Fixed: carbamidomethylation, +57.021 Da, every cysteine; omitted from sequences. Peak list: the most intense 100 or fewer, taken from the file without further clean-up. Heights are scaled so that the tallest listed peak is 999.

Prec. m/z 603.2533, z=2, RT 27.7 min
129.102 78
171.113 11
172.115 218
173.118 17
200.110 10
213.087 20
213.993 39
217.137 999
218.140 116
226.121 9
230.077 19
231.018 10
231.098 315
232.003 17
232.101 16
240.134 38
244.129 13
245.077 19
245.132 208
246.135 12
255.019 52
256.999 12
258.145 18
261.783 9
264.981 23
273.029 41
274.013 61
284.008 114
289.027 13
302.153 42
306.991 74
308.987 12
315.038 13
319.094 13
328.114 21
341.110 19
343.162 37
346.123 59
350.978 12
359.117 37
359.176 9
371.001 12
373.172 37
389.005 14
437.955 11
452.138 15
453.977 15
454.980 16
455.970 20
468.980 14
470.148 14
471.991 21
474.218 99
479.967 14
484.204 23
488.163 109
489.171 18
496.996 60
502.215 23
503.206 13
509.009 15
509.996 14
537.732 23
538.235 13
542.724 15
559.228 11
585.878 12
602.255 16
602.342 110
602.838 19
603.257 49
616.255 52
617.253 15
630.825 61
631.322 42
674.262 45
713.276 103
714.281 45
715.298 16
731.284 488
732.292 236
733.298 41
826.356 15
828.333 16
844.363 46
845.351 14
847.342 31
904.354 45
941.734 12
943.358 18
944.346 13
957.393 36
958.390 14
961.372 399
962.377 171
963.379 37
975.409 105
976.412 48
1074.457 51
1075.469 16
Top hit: MLGGDEEKDPD, probability 0.99
Modified residues: none | Elemental formula: C48H76N12O22S | Calculated monoisotopic mass: 1204.4918 Da | Bond coverage: 7 of 10 | Protein match: Complexin-1 (CPLX1, O14810) | Species: Homo sapiens | Precursor neutral mass: 1204.492 Da
Fragment assignments: 217.137 is a_2+ | 961.372 is y_9+ | 231.098 is y_2+ | 245.132 is b_2+ | 962.377 is y_9+ iso1 | 218.140 is a_2+ iso1 | 975.409 is b_9+ | 474.218 is y_4+ | 346.123 is y_3+ | 1074.457 is y_10+ | 603.257 is parent++ | 976.412 is b_9+ iso1 | 904.354 is y_8+ | 302.153 is b_3+ | 240.134 is int(EK-H2O) | 359.117 is int(GGDE) | 373.172 is int(EKD) | 963.379 is y_9+ iso2 | 343.162 is int(LGGD) | 957.393 is b_9-H2O+ | 502.215 is int(DEEK) | 537.732 is y_10++ | 328.114 is y_3-H2O+ | 213.087 is y_2-H2O+ | 230.077 is int(GGD) | 245.077 is int(DE) | 258.145 is int(EK) | 943.358 is y_9-H2O+ | 232.101 is y_2+ iso1 | 1075.469 is y_10+ iso1 | 958.390 is b_9-H2O+ iso1 | 244.129 is int(KD) | 538.235 is y_10++ iso1 | 944.346 is y_9-NH3+ | 246.135 is b_2+ iso1 | 171.113 is int(LG) | 359.176 is b_4+

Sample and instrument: Species of origin: Homo sapiens. Peptides were fragmented with HCD.